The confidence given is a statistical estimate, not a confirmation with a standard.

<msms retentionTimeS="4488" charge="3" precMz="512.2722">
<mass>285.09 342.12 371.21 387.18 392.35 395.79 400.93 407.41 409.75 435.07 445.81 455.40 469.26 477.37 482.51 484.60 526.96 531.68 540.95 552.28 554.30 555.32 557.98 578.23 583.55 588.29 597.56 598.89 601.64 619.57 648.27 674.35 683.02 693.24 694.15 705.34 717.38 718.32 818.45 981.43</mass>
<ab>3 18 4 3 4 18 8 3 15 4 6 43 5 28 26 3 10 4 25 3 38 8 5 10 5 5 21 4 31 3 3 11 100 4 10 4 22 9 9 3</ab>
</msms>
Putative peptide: GLYSRQLYVLGHE (99%)
PTMs: none | Chemical formula: C70H107N19O20 | Explained intensity: 72% | Backbone bonds with an ion: 9 of 12 | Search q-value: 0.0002 | From protein: Ubiquitin-activating enzyme E1 1 (ptr3, O94609) | Protein positions: 18-30 | Species: Schizosaccharomyces pombe | Neutral mass: 1533.795 Da | Residues the ladder does not order: G1-L2, R5-Q6, H12-E13
Assignments:
ion	m/z
y2	285.09
y3	342.12
y4	455.40
y5	554.30
y6	717.38
y9 2+	557.98
y10 2+	601.64
y11 2+	683.02
b6	705.34
b7	818.45
b7 2+	409.75
b8	981.43
b9 2+	540.95
b10 2+	597.56
b7-H2O 2+	400.93
b8-H2O 2+	482.51
y5 M+1	555.32
y6 M+1	718.32

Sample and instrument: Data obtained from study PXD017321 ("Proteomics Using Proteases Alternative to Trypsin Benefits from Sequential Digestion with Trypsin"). Organism: Schizosaccharomyces pombe OY26. Experimental condition: strain: oy26; material: whole cell lysate; extract: in-gel digest with GluC. Digestion of the proteins employed Glu-C. Spectra were recorded on LTQ Orbitrap Elite using CID fragmentation. The fragment scans are low resolution (about ±0.5 m/z).